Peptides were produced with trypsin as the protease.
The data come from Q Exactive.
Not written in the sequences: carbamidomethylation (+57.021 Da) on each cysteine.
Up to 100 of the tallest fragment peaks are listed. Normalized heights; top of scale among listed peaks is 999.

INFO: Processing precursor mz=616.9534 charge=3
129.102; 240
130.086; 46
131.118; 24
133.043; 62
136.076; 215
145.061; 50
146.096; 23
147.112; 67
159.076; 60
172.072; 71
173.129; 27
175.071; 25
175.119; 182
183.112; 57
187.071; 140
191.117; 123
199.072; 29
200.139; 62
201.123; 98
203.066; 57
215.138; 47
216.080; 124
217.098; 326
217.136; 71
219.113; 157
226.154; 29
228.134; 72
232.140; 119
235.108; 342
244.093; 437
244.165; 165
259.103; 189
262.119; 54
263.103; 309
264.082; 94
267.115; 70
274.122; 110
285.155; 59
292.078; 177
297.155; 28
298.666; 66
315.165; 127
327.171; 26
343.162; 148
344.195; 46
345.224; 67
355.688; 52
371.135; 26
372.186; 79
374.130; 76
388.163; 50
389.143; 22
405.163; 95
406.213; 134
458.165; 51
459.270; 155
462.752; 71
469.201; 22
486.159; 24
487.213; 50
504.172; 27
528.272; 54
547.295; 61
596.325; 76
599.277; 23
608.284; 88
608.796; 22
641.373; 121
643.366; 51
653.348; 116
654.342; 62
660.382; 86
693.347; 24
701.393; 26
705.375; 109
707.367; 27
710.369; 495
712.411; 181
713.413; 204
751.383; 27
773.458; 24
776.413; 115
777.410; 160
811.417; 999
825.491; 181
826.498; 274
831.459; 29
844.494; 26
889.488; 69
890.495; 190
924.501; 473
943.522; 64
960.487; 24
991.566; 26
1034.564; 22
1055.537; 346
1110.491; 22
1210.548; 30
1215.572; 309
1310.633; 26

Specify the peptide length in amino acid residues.
It has 17 residues.

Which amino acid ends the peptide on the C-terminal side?
R, that is, arginine.

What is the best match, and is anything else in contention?
- FDSGNLCMITGGHNLGR: 99%

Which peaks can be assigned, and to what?
175.119 y1+, 232.140 y2+, 345.224 y3+, 459.270 y4+, 596.325 y5+, 298.666 y5++, 653.348 y6+, 710.369 y7+, 355.688 y7++, 811.417 y8+, 406.213 y8++, 924.501 y9+, 462.752 y9++, 1055.537 y10+, 528.272 y10++, 1215.572 y11+, 608.284 y11++, 263.103 b2+, 693.347 y7-NH3+, 1310.633 y12-H2O+, 389.143 b4-H2O+, 504.172 b5-NH3+, 235.108 a2+, 145.061 internal-SG, 159.076 internal-TG, 172.072 internal-GN, 175.071 internal-DS-CO, 200.139 internal-NL-CO, 203.066 internal-DS, 215.138 internal-IT, 228.134 internal-NL, 259.103 internal-SGN, 264.082 internal-CM-CO, 274.122 internal-LC, 285.155 internal-GNL, 292.078 internal-CM, 372.186 internal-SGNL, 374.130 internal-DSGN, 388.163 internal-NLC, 405.163 internal-LCM, 133.043 immonium C(cam)

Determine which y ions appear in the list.
y1, y2, y3, y4, y5, y6, y7, y8, y9, y10 and y11.

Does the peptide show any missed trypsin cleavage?
No site was missed.